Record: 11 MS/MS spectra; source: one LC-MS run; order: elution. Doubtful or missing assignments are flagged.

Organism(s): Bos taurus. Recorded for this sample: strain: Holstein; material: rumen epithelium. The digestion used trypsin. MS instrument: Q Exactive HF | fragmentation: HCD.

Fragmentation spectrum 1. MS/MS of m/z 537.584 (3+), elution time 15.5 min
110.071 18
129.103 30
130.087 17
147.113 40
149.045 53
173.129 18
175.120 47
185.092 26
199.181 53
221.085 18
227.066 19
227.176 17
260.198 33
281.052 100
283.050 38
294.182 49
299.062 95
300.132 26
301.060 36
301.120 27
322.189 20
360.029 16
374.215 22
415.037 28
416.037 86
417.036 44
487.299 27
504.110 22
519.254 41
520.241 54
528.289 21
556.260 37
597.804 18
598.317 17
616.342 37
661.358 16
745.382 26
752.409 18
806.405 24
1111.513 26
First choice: ENGDSTSLC(cam)KEELK isolated at M+1
Posterior probability: 50%
Competing matches: EN(deam)GDSTSLC(cam)KEELK (40%)
The 1 Da shift has two readings: isotope or deamidation.
What each peak is (first sequence):
ion	m/z
y1 +K	147.11
y2 +L	260.20
y6	806.41
y10++	597.80
b3 +ENG	301.12
y1-H2O	129.10
y1-NH3	130.09
b2-NH3	227.07

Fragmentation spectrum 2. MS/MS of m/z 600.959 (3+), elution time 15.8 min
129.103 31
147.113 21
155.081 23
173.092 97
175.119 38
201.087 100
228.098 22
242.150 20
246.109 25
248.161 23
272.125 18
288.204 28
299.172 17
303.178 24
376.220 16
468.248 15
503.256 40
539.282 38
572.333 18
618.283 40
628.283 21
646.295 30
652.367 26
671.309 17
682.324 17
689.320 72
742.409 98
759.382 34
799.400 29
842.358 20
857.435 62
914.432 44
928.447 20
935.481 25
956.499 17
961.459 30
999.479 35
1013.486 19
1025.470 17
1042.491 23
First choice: KQC(cam)QTLQGS(-h2o)VADAEQR
Posterior probability: 85%
PTMs: carbamidomethylation on C3 and dehydration on S9
Calculated mass: 1799.8584 Da
Share of listed intensity explained: 33%
Residues the ladder does not order: K1-T5, G8-S9, A13-E14
What each peak is:
ion	m/z
y1 +R	175.12
y2 +Q	303.18
y4 +AE	503.26
y5 +D	618.28
y6 +A	689.32
y9 +GS(-h2o)V	914.43
y10 +Q	1042.49
b5	646.30
b6 +L	759.38
b9 +QGS(-h2o)	1013.49
y6-H2O	671.31
y10-NH3	1025.47
b5-H2O	628.28
int(LQG)	299.17

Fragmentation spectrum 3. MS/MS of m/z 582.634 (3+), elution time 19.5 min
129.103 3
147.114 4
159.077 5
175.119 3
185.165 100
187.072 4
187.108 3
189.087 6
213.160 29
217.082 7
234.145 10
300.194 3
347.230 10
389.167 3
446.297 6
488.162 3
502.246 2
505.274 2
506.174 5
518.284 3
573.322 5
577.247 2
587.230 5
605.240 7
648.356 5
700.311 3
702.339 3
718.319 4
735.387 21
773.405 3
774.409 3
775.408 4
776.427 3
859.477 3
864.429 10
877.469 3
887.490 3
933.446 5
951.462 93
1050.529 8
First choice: AHQTSETITGTITQTR isolated at M+1
Posterior probability: 65%
What each peak is:
ion	m/z
y1 +R	175.12
y4 +TQT	505.27
y7 +GTI	776.43
y8 +T	877.47
y8-H2O	859.48
b9-H2O	951.46

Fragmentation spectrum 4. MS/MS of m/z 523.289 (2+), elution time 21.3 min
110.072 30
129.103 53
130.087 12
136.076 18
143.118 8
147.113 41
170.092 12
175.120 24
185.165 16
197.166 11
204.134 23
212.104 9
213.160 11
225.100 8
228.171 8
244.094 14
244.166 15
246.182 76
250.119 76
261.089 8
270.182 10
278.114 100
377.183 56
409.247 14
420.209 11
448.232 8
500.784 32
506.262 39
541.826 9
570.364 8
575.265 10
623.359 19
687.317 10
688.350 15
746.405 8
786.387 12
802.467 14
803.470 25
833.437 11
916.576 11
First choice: GLQEALGAGTK isolated at M+1
Posterior probability: 50%
Competing matches: AGDNKNSVLK (20%)
More than one sequence is compatible with the scan.
What each peak is (first sequence):
ion	m/z
y1 +K	147.11
y8	746.41
y1-H2O	129.10
y1-NH3	130.09
a2	143.12

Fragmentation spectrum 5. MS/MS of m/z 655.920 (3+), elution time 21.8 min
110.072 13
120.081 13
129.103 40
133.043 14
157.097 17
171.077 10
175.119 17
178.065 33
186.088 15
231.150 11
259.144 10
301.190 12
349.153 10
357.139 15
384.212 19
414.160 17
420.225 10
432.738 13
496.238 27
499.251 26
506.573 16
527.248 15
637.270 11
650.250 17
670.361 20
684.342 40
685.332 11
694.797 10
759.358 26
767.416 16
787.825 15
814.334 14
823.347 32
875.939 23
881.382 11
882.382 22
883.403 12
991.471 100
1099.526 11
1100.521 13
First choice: C(cam)C(cam)AADDKEAC(cam)FAVEGPK plus a calcium ion in place of two protons (+37.947 Da), site not determined
Posterior probability: 40%
What each peak is:
ion	m/z
y3 +GPK	301.19
y11++	637.27
y12++ +D	694.80
y14++ +AD	787.83
y15++ +A	823.35
y1-H2O	129.10
y15-H2O++	814.33
a1	133.04
precursor-NH3+++	650.25
imm. F	120.08

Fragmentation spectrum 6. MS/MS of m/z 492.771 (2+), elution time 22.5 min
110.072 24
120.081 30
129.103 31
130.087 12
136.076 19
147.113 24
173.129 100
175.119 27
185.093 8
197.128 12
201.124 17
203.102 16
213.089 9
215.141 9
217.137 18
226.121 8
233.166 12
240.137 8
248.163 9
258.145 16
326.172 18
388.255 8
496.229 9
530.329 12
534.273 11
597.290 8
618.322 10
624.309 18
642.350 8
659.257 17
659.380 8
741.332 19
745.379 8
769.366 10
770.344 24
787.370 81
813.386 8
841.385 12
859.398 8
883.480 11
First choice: T(-h2o)ELEAALQK
Posterior probability: 45%
Competing matches: TE(-h2o)LEAALQK (40%)
Localization is not certain.
What each peak is (first sequence):
ion	m/z
y1 +K	147.11
y3 +LQ	388.26
y5 +AA	530.33
y6 +E	659.38
b2 +T(-h2o)E	213.09
b3 +L	326.17
b6 +EAA	597.29
y1-H2O	129.10
y1-NH3	130.09
y2-NH3	258.15
y6-NH3	642.35
y8-H2O	883.48
a2	185.09

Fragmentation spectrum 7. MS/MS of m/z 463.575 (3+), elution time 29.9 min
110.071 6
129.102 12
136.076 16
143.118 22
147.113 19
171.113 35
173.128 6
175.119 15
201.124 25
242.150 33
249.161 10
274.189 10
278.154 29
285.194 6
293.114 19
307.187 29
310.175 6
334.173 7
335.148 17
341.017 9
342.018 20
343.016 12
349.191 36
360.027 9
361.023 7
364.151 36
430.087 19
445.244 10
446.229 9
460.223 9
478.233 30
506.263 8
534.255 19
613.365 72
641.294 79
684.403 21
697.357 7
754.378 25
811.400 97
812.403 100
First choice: GISGYIYGLWMK isolated at M+1
Posterior probability: 99%
PTMs: none
Calculated mass: 1386.7006 Da
Share of listed intensity explained: 41%
Residues the ladder does not order: G1-I2, S3-Y5, I6-Y7, L9-W10
What each peak is:
ion	m/z
y1 +K	147.11
y2 +M	278.15
b2 +GI	171.11
b5 +SGY	478.23
b7 +IY	754.38
b8 +G	811.40
y1-H2O	129.10
b5-H2O	460.22
a2	143.12
imm. Y	136.08
b8 isotope	812.40

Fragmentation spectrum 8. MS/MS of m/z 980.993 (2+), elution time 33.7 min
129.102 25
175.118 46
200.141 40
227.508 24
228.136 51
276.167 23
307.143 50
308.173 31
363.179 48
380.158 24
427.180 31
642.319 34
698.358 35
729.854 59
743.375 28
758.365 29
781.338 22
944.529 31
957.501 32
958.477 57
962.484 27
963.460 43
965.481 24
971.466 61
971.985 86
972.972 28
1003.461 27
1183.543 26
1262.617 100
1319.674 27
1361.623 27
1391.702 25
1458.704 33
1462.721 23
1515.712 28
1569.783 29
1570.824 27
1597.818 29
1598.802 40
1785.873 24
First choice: AASGSPARPATVLGTMEMGR isolated at M+1
Posterior probability: 60%
What each peak is:
ion	m/z
y1 +R	175.12
y3 +MG	363.18
y7	781.34
y12	1262.62
b8	698.36
b17	1597.82
b19 +MG	1785.87
y15-NH3	1569.78
precursor-H2O++	971.47
precursor-NH3++	971.99

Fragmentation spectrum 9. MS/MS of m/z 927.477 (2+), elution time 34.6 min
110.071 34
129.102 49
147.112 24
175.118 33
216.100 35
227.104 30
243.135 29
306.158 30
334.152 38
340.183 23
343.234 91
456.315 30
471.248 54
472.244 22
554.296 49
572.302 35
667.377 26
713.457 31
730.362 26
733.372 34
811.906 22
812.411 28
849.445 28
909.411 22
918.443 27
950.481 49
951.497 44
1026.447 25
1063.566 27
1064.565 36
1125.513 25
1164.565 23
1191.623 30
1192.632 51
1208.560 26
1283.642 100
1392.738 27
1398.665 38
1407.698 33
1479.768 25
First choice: FWLNKDTSKPVQMMK isolated at M+1
Posterior probability: 45%
Competing matches: FWLN(deam)KDTSKPVQMMK (25%)
The 1 Da shift has two readings: isotope or deamidation.
What each peak is (first sequence):
ion	m/z
y1 +K	147.11
y6	733.37
y10	1164.57
b2 +FW	334.15
y1-H2O	129.10
a2	306.16

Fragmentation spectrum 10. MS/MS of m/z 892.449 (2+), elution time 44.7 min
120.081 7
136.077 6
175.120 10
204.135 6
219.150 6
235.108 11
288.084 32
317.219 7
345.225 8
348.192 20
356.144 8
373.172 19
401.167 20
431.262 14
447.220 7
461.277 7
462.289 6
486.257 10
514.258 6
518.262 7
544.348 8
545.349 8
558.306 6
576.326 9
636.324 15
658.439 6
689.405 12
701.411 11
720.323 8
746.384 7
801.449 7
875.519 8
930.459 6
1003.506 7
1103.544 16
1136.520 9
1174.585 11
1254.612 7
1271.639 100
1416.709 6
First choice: DSQVVVDVLDPEDAPGK isolated at M+1
Posterior probability: 40%
What each peak is:
ion	m/z
y2 +GK	204.14
y12	1254.61

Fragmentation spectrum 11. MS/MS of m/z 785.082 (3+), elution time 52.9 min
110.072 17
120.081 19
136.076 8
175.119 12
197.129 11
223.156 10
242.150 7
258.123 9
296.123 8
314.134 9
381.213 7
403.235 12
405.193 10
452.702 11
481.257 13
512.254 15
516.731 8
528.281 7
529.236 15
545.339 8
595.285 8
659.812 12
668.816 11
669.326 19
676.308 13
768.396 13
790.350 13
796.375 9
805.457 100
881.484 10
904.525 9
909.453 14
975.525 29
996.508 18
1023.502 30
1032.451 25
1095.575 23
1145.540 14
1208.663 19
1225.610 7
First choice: PGFASHAAGINPSELVPYGLSLR
Posterior probability: 90%
PTMs: none
Calculated mass: 2352.2226 Da
Share of listed intensity explained: 52%
Residues the ladder does not order: P1-G9, P12-E14, P17-Y18, G19-L22
What each peak is:
ion	m/z
y1 +R	175.12
y5	545.34
y7 +PY	805.46
y7++	403.24
y8 +V	904.53
b9	796.38
b10 +I	909.45
b11 +N	1023.50
b11++	512.25
b14++ +PSE	668.82
b13-H2O++	595.29
b14-H2O++	659.81
int(VP)	197.13
int(AGI)	242.15
int(PSE-H2O)	296.12
int(PSE)	314.13
imm. H	110.07
imm. F	120.08
imm. Y	136.08